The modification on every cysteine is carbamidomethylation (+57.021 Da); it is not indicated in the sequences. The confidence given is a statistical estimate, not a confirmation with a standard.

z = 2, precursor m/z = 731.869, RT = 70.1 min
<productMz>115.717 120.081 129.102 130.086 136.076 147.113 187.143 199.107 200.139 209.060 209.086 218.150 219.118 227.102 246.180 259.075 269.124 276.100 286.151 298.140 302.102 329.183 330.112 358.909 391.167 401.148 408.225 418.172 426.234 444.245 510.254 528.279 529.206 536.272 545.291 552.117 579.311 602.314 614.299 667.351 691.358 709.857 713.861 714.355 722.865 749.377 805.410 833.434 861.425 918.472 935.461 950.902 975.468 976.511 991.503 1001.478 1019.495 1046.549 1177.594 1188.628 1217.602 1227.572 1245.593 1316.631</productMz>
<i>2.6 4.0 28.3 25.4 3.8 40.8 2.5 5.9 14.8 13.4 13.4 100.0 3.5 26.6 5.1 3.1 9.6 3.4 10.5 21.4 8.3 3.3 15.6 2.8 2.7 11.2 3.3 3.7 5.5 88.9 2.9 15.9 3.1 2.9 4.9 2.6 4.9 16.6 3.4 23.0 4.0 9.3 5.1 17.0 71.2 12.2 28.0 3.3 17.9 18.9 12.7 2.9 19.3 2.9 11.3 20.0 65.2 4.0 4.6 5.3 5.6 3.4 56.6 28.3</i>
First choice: ERIEWFGTPEAK
Probability correct: 0.99
Mods: none
Molecular formula: C67H99N17O20
Monoisotopic mass: 1461.7252 Da
From protein: Fructose-1,6-bisphosphate aldolase, class II (BSQ49_08535, A0A3Q8CKL4)
Residues: 276-287
Taxon: Liquorilactobacillus hordei
Neutral mass: 1461.723 Da
Residues the ladder does not order: I3-E4, P9-E10
Peak labels: [(147.113, "y1"), (218.150, "y2"), (444.245, "y4"), (545.291, "y5"), (602.314, "y6"), (749.377, "y7"), (935.461, "y8"), (1177.594, "y10"), (667.351, "y11++"), (286.151, "b2"), (528.279, "b4"), (714.355, "b5"), (861.425, "b6"), (1019.495, "b8"), (510.254, "b8++"), (1245.593, "b10"), (1316.631, "b11"), (129.102, "y1-H2O"), (130.086, "y1-NH3"), (200.139, "y2-H2O"), (329.183, "y3-H2O"), (426.234, "y4-H2O"), (269.124, "b2-NH3"), (1001.478, "b8-H2O"), (1227.572, "b10-H2O"), (614.299, "b10-H2O++"), (833.434, "a6"), (991.503, "a8"), (1217.602, "a10"), (722.865, "parent-H2O++"), (199.107, "int(TP)"), (227.102, "int(PE)"), (298.140, "int(PEA)"), (120.081, "Imm-F")]

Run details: Conditions of this sample: organism: Liquorilactobacillus hordei; strain: TMW 1.1822; material: whole culture cells; treatment: none (single culture); time: 10 hour; medium: water kefir medium. Proteolysis: trypsin. Spectra were acquired by HCD fragmentation; the instrument was Q Exactive HF.